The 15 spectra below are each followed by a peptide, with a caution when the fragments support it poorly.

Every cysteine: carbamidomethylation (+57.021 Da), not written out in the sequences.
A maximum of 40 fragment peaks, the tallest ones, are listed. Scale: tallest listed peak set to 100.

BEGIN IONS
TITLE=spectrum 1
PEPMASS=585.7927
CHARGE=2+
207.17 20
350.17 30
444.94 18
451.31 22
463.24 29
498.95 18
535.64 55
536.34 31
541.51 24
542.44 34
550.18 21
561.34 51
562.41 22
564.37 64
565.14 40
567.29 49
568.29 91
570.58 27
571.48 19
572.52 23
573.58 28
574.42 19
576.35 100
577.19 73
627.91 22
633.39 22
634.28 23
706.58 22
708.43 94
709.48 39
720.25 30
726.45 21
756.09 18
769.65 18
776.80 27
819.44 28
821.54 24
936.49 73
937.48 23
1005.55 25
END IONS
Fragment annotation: 207.17 [a2]; 350.17 [b3]; 463.24 [b4]; 542.44 [y9^2]; 561.34 [y5]; 562.41 [y5 M+1]; 576.35 [parent-18^2]; 708.43 [y6]; 709.48 [y6 M+1]; 821.54 [y7]; 936.49 [y8]; 937.48 [y8 M+1]
Peptide call: SFDLFDSIAR
Assignment confidence: 0.99
Competing matches: none in contention

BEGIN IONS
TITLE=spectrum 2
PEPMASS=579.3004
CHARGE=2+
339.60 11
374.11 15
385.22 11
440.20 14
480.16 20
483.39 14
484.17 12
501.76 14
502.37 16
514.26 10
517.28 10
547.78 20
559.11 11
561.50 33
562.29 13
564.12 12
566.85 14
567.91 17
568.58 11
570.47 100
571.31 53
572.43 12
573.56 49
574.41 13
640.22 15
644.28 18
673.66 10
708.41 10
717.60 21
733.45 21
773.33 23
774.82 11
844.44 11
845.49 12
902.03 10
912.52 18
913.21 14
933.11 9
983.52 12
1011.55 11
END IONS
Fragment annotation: 374.11 [y3]; 385.22 [b4]; 502.37 [y4]; 514.26 [b5]; 570.47 [parent-18^2]; 573.56 [y5]; 574.41 [y5 M+1]; 644.28 [y6]; 773.33 [y7]; 844.44 [y8]; 912.52 [b9]; 983.52 [b10]
Peptide call: LAEAEAAQQAR
Assignment confidence: 0.99
Competing matches: none in contention

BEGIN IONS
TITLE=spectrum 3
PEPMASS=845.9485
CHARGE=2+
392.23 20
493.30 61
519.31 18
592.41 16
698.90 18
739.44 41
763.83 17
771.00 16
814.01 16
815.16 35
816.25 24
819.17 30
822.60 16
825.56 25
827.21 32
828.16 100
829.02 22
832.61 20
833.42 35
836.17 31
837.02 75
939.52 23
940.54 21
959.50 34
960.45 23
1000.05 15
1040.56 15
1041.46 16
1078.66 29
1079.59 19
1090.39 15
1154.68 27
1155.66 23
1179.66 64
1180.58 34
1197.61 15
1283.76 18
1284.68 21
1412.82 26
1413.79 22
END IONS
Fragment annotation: 519.31 [y4]; 825.56 [b8-18]; 837.02 [parent-18^2]; 1078.66 [y9]; 1079.59 [y9 M+1]; 1154.68 [b11-18]; 1155.66 [b11-18 M+1]; 1179.66 [y10]; 1180.58 [y10 M+1]
Peptide call: VGELLTTEDVDFKPK
Assignment confidence: 0.60
Competing matches: something else, probability 0.40

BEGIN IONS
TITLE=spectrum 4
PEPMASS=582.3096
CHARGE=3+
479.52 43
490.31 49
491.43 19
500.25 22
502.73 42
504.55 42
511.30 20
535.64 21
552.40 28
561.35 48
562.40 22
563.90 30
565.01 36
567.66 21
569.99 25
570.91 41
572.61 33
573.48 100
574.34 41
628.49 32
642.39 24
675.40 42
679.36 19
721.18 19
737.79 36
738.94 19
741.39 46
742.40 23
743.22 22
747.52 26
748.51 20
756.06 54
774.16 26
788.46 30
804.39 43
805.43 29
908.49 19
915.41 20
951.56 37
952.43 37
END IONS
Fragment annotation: 479.52 [b10^2]; 490.31 [y4]; 491.43 [y4 M+1]; 561.35 [y5]; 562.40 [y5 M+1]; 570.91 [y11^2]; 628.49 [b13^2]; 675.40 [y6]; 756.06 [y15^2]; 788.46 [y7]
Peptide call: YAPDSAPALAINATIEK
Assignment confidence: 0.90
Competing matches: none in contention

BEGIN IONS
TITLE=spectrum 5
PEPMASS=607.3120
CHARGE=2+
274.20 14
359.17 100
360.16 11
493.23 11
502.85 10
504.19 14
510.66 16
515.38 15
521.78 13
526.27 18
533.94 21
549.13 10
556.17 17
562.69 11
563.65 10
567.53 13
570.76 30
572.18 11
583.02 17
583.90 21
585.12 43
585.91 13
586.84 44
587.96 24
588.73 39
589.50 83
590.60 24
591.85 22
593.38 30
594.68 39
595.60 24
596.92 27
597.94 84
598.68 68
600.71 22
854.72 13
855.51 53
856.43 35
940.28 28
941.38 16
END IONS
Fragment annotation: 359.17 [y3]; 360.16 [y3 M+1]; 493.23 [y10^2]; 515.38 [y5]; 597.94 [parent-18^2]; 855.51 [b9]; 856.43 [b9 M+1]
Peptide call: LDAEAAQGVPSR
Assignment confidence: 0.90
Competing matches: none in contention

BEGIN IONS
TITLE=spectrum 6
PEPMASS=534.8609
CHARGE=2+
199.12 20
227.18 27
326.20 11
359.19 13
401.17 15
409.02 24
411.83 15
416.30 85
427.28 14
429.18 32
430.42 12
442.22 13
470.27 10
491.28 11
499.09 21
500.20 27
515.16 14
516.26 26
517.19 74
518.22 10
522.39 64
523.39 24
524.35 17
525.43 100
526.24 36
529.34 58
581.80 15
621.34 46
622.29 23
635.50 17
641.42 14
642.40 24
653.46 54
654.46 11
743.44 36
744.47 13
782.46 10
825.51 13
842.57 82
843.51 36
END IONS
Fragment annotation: 199.12 [a2]; 227.18 [b2]; 326.20 [b3]; 359.19 [y3]; 416.30 [y4]; 427.28 [b4]; 522.39 [b5-18]; 523.39 [b5-18 M+1]; 529.34 [y5]; 635.50 [b6-18]; 642.40 [y6]; 653.46 [b6]; 654.46 [b6 M+1]; 743.44 [y7]; 744.47 [y7 M+1]; 825.51 [y8-17]; 842.57 [y8]; 843.51 [y8 M+1]
Peptide call: IIVTLLGALR
Assignment confidence: 0.99
Competing matches: none in contention

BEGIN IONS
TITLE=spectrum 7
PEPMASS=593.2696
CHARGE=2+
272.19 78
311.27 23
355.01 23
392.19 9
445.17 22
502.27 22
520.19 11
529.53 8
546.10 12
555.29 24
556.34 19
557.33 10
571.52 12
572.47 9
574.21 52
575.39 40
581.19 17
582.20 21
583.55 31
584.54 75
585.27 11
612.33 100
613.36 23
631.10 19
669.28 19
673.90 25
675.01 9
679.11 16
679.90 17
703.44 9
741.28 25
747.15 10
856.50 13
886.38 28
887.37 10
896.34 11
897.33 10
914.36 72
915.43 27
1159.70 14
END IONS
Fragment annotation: 272.19 [y2]; 445.17 [b4]; 502.27 [y8^2]; 555.29 [y4]; 574.21 [b5]; 584.54 [parent-18^2]; 612.33 [y5]; 613.36 [y5 M+1]; 631.10 [b6]; 741.28 [y6]; 856.50 [y7]; 886.38 [a8]; 896.34 [b8-18]; 914.36 [b8]; 915.43 [b8 M+1]
Peptide call: [Gln->pyro-Glu]-QAFDEGPWPR
Assignment confidence: 0.99
Competing matches: none in contention

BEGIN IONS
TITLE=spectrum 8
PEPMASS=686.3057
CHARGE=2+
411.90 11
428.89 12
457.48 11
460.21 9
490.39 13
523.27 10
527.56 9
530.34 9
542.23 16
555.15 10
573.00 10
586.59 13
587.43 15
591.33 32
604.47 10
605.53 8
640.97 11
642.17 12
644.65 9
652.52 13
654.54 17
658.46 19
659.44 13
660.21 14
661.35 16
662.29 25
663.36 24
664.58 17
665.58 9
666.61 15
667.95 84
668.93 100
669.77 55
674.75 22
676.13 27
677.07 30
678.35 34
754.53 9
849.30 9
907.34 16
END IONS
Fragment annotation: 490.39 [y4]; 591.33 [y5]; 662.29 [y6]
Peptide call: DSSSSM[Oxidation]VATSVER
Assignment confidence: 0.90
Competing matches: none in contention

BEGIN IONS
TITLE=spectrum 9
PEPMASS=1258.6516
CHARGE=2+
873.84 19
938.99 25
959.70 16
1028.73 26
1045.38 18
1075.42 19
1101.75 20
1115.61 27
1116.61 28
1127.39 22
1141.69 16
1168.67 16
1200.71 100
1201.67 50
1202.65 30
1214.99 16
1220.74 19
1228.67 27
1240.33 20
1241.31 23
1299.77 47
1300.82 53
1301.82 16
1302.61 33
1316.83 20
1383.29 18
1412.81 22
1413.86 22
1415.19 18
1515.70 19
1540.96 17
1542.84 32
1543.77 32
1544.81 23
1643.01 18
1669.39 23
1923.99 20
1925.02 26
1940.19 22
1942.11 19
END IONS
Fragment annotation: 959.70 [b9-17]; 1028.73 [y9]; 1200.71 [y11]; 1201.67 [y11 M+1]; 1299.77 [y12]; 1316.83 [b12]; 1412.81 [y13]; 1413.86 [y13 M+1]; 1540.96 [y14]; 1940.19 [y18]
Peptide call: FTSQIGENVQIVGDDLLVTNPTR
Assignment confidence: 0.90
Competing matches: none in contention

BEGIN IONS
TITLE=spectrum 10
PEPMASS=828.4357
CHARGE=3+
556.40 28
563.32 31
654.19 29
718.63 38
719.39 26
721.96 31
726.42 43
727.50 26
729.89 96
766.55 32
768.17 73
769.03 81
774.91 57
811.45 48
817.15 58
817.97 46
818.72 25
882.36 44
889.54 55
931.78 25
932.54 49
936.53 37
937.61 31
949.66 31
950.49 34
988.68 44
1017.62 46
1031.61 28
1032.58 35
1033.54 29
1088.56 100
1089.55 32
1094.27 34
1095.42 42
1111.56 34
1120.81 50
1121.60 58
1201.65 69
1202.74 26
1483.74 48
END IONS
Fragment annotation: 654.19 [b12^2]; 718.63 [b13^2]; 768.17 [b14^2]; 882.36 [b16^2]; 931.78 [b17^2]; 936.53 [b8]; 949.66 [y8]; 1031.61 [y9-17]; 1095.42 [b20^2]
Peptide call: RPLFGHDLPASDEVVEVLNTFK
Assignment confidence: 0.90
Competing matches: none in contention

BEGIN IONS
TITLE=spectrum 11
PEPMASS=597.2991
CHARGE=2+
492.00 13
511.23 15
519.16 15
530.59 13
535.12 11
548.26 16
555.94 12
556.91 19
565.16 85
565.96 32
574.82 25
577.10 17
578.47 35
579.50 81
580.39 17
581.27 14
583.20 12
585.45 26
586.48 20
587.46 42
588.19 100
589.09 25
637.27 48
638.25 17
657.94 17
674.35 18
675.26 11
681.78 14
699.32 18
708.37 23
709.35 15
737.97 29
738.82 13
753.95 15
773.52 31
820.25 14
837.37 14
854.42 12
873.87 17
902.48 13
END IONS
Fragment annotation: 588.19 [parent-18^2]; 637.27 [y5]; 638.25 [y5 M+1]; 708.37 [y6]; 837.37 [y7]
Peptide call: VGAEEAPEVHR
Assignment confidence: 0.98
Competing matches: none in contention

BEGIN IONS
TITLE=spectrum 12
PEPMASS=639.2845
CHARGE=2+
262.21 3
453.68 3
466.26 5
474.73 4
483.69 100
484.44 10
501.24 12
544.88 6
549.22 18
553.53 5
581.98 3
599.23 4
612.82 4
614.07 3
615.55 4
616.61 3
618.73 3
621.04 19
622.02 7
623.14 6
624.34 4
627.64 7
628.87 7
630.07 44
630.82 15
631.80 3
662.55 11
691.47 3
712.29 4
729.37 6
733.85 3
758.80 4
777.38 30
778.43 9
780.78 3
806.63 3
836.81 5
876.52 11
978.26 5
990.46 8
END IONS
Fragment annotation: 262.21 [y2]; 501.24 [b5]; 549.22 [y5]; 599.23 [b6-17]; 630.07 [parent-18^2]; 712.29 [b7-17]; 729.37 [b7]; 777.38 [y7]; 778.43 [y7 M+1]; 876.52 [y8]; 990.46 [y9]
Peptide call: GTENVDLGDDSR
Assignment confidence: 0.99
Competing matches: none in contention

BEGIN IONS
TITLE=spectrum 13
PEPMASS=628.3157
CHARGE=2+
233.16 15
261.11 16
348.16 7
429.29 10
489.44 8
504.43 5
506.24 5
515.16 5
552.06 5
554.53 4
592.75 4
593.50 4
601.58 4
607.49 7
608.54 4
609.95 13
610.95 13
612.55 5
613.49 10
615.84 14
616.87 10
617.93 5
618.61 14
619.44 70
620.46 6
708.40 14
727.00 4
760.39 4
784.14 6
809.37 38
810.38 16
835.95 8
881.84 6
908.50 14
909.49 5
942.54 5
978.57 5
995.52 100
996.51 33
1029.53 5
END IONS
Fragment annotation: 233.16 [a2]; 261.11 [b2 or y2-17]; 348.16 [b3]; 429.29 [b4-18]; 489.44 [y9-18^2]; 619.44 [parent-18^2]; 708.40 [y6]; 760.39 [b7-18]; 809.37 [y7]; 810.38 [y7 M+1]; 908.50 [y8]; 909.49 [y8 M+1]; 978.57 [b9]; 995.52 [y9]; 996.51 [y9 M+1]
Peptide call: FLSVTDDSLMK
Assignment confidence: 0.99
Competing matches: none in contention

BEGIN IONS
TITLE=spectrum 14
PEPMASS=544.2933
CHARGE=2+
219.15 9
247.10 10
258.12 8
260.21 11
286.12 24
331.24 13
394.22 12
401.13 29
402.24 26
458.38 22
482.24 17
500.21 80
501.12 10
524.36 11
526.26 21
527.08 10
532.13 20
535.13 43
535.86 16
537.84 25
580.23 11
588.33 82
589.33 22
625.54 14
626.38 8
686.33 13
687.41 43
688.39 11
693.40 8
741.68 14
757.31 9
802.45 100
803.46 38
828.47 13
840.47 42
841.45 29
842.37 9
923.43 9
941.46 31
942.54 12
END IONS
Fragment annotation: 258.12 [a3]; 260.21 [y2]; 286.12 [b3]; 331.24 [y3]; 401.13 [b4]; 402.24 [y4]; 458.38 [y8^2]; 482.24 [b5-18]; 500.21 [b5]; 501.12 [b5 M+1]; 535.13 [parent-18^2]; 588.33 [y5]; 589.33 [y5 M+1]; 686.33 [b6]; 687.41 [y6]; 688.39 [y6 M+1]; 757.31 [b7]; 802.45 [y7]; 803.46 [y7 M+1]; 828.47 [b8]; 923.43 [b9-18]; 941.46 [b9]; 942.54 [b9 M+1]
Peptide call: DGLDVWAAIK
Assignment confidence: 0.99
Competing matches: none in contention

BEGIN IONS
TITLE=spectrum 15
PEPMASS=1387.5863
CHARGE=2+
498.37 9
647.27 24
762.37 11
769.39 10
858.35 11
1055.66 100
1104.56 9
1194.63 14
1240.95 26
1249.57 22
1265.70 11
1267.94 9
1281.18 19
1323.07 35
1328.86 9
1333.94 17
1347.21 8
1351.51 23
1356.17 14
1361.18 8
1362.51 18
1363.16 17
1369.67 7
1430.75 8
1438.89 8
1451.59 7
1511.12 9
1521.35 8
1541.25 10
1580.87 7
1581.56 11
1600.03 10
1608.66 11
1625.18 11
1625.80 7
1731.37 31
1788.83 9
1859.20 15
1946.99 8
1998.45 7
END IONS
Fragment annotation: 498.37 [y6-18]; 647.27 [b8-18]; 762.37 [b9]; 1055.66 [y22^2]; 1194.63 [y13]; 1240.95 [y28^2]; 1265.70 [b14]; 1438.89 [y15]; 1451.59 [b16]; 1580.87 [b17]
Peptide call: MYGGGAGAPPGAYDADEDSYAQGGGSAGPK
Assignment confidence: 0.90
Competing matches: none in contention

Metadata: The sample is from Ceratopteris richardii. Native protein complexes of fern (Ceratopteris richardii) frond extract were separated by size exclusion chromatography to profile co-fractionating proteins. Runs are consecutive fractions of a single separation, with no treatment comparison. Digested with trypsin. Acquired on Orbitrap Fusion. Fragment tolerance: 0.5 m/z.